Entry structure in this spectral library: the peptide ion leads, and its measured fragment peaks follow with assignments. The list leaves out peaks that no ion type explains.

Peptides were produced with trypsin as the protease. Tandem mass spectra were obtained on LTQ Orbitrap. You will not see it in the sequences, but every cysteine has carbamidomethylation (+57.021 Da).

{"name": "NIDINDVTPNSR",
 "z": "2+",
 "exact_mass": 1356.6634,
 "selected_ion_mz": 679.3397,
 "peaks": [[1130.550,1000,"y10+"],[1113.516,106,"y10-NH3+"],[1015.520,306,"y9+"],[902.433,772,"y8+"],[885.424,86,"b8+"],[788.395,348,"y7+"],[673.366,398,"y6+"],[574.294,396,"y5+"],[557.272,101,"y5-NH3+"],[473.248,483,"y4+"],[456.227,174,"y4-NH3+"],[343.161,516,"b3+"],[228.136,354,"b2+"],[201.125,110,"int. VT"],[200.140,839,"a2+"],[183.113,152,"int. VT-H2O"],[175.119,156,"y1+"]]}
Estimated confidence: 0.99

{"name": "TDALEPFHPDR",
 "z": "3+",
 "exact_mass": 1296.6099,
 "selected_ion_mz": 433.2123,
 "peaks": [[897.433,174,"y7+"],[768.380,1000,"y6+"],[671.325,204,"y5+"],[524.257,341,"y4+"],[387.200,833,"y3+"],[384.692,326,"y6++"],[382.189,162,"int. PFH"],[262.633,201,"y4++"],[217.082,387,"b2+"],[189.087,271,"a2+"],[185.128,195,"int. AL"],[175.119,435,"y1+"],[157.134,269,"int. AL-CO"],[120.081,194,"Imm-F"],[110.072,208,"Imm-H"]]}
Estimated confidence: 0.99

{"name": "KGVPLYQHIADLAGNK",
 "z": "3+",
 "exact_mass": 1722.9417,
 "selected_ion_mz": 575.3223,
 "peaks": [[938.507,936,"y9+"],[923.518,305,"b8+"],[786.453,387,"b7+"],[720.391,879,"y13++"],[688.362,1000,"y7+"],[639.325,318,"int. PLYQH"],[617.327,283,"y6+"],[611.835,270,"b11++"],[469.751,347,"y9++"],[462.263,238,"b8++"],[389.215,239,"y4+"],[318.181,313,"y3+"],[285.193,340,"b3+"],[211.145,312,"int. PL"],[183.150,505,"int. PL-CO"],[169.097,246,"b2-NH3+"],[147.113,255,"y1+"],[136.076,319,"Imm-Y"],[129.102,939,"y1-H2O+"],[110.072,532,"Imm-H"]]}
Estimated confidence: 0.99